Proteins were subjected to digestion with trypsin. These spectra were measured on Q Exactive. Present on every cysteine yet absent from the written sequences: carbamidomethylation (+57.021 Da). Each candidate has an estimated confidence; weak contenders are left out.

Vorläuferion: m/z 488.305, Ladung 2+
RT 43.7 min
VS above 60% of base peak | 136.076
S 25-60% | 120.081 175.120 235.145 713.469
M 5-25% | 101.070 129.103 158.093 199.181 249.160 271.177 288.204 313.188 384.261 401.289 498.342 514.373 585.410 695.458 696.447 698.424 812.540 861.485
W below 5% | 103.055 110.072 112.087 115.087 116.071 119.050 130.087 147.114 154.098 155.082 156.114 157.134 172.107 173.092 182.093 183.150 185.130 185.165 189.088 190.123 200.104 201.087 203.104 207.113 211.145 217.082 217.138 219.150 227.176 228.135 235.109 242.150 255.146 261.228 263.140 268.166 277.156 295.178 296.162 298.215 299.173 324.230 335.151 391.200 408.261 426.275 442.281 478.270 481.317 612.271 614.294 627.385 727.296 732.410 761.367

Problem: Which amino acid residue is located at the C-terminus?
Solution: Arginine, symbol R.

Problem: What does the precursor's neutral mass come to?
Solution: Evaluating 2 × (m/z − 1.00728) gives 974.595 Da.

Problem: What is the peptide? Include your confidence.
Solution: YVQAILIR
Confidence: 99%
Alternatives: n/a

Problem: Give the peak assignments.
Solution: {"Imm-Q": 101.070, "Imm-R-17": 112.087, "Imm-Y": 136.076, "int AI-28": 157.134, "y1-17": 158.093, "int QA-28": 172.107, "y1": 175.120, "int AI": 185.130, "int IL-28": 199.181, "int QA": 200.104, "int IL": 227.176, "int VQ": 228.135, "a2": 235.145, "b2": 263.140, "y2-17": 271.177, "y2": 288.204, "int AIL": 298.215, "int VQA": 299.173, "int QAI": 313.188, "y3-17": 384.261, "b3": 391.200, "y3": 401.289, "int QAIL": 426.275, "y4": 514.373, "y5": 585.410, "y6-17": 696.447, "y6": 713.469, "y7": 812.540}
Looks chimeric with: IYAEPLLR, 2+, precursor 487.79. Ions: b2 277.156, y4 498.342, y5 627.385, y6 698.424, y7 861.485